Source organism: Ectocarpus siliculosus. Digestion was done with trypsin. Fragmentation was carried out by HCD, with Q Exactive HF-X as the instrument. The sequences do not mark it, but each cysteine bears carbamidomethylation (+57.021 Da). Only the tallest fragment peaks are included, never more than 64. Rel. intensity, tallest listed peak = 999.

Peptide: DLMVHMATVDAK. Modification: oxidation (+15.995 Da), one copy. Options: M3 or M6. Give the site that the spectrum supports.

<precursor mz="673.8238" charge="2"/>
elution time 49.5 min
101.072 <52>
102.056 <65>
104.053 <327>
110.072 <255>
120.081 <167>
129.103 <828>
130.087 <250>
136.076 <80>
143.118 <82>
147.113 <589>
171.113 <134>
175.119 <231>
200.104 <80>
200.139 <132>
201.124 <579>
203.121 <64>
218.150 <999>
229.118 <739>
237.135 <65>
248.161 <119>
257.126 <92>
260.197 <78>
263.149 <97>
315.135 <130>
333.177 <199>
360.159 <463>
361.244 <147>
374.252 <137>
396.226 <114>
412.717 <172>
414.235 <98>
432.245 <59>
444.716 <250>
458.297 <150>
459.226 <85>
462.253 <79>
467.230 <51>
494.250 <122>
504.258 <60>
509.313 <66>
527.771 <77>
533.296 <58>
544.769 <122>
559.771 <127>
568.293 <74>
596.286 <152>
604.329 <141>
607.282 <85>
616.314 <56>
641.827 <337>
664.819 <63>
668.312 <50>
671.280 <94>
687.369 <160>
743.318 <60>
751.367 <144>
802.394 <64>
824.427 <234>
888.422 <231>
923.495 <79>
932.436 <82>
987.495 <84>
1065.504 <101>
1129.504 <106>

With the modification at M6, the peptide reads DLMVHM[+15.9949]ATVDAK. A fit to b3 at 360.159, y8(2+) at 444.716 and y8 at 888.422 is obtained with M6 and not with M3.

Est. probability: 0.99
Ion assignments: 104.05: M immonium, 110.07: H immonium, 129.10: y1-H2O, 130.09: y1-NH3, 147.11: y1, 200.14: y2-H2O, 201.12: a2, 218.15: y2, 229.12: b2, 237.14: int(VH), 333.18: y3, 360.16: b3, 412.72: y8-CH4SO(2+), 414.24: y4-H2O, 432.25: y4, 444.72: y8(2+), 459.23: b4, 462.25: y9-CH4SO(2+), 494.25: y9(2+), 527.77: y10-CH4SO(2+), 533.30: y5, 559.77: y10(2+), 568.29: a5, 596.29: b5, 604.33: y6, 616.31: y11(2+), 641.83: precursor-CH4SO(2+), 664.82: precursor-H2O(2+), 687.37: y7-CH4SO, 743.32: b6, 751.37: y7, 824.43: y8-CH4SO, 888.42: y8, 923.50: y9-CH4SO, 987.50: y9, 1065.50: b10-CH4SO, 1129.50: b10